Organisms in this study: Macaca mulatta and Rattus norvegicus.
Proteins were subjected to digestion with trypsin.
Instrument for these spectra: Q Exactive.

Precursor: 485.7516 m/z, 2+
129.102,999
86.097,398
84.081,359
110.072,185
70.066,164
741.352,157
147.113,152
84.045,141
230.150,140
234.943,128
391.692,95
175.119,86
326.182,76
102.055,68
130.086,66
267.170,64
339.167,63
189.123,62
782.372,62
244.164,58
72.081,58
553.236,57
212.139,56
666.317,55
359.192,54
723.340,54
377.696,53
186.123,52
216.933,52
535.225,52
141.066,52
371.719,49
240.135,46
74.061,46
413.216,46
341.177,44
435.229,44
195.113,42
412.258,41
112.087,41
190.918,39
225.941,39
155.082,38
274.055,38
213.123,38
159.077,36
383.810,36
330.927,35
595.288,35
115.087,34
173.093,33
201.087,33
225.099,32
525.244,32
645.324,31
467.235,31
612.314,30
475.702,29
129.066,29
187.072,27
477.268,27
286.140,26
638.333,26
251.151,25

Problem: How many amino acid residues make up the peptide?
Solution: The peptide is 9 residues long.

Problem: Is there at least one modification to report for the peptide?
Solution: Modifications to report: none.

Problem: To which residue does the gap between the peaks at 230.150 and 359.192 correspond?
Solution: The gap is 129.042, which matches glutamate (E), residue mass 129.043.

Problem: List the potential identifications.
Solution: TKEQASHLG (99%)

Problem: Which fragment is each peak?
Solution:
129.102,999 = n/a
86.097,398 = imm. L/I
84.081,359 = imm. K-NH3
110.072,185 = imm. H
70.066,164 = n/a
741.352,157 = y7
147.113,152 = n/a
84.045,141 = imm. E-H2O
230.150,140 = b2
234.943,128 = n/a
391.692,95 = b7 2+
175.119,86 = n/a
326.182,76 = y3
102.055,68 = imm. E
130.086,66 = n/a
267.170,64 = n/a
339.167,63 = n/a
189.123,62 = y2
782.372,62 = b7
244.164,58 = n/a
72.081,58 = n/a
553.236,57 = n/a
212.139,56 = b2-H2O
666.317,55 = n/a
359.192,54 = b3
723.340,54 = y7-H2O
377.696,53 = n/a
186.123,52 = n/a
216.933,52 = n/a
535.225,52 = n/a
141.066,52 = n/a
371.719,49 = n/a
240.135,46 = n/a
74.061,46 = a1
413.216,46 = y4
341.177,44 = b3-H2O
435.229,44 = y8 2+
195.113,42 = n/a
412.258,41 = n/a
112.087,41 = n/a
190.918,39 = n/a
225.941,39 = n/a
155.082,38 = n/a
274.055,38 = n/a
213.123,38 = b2-NH3
159.077,36 = n/a
383.810,36 = n/a
330.927,35 = n/a
595.288,35 = y6-NH3
115.087,34 = n/a
173.093,33 = n/a
201.087,33 = n/a
225.099,32 = n/a
525.244,32 = n/a
645.324,31 = b6
467.235,31 = n/a
612.314,30 = y6
475.702,29 = n/a
129.066,29 = n/a
187.072,27 = n/a
477.268,27 = n/a
286.140,26 = n/a
638.333,26 = n/a
251.151,25 = n/a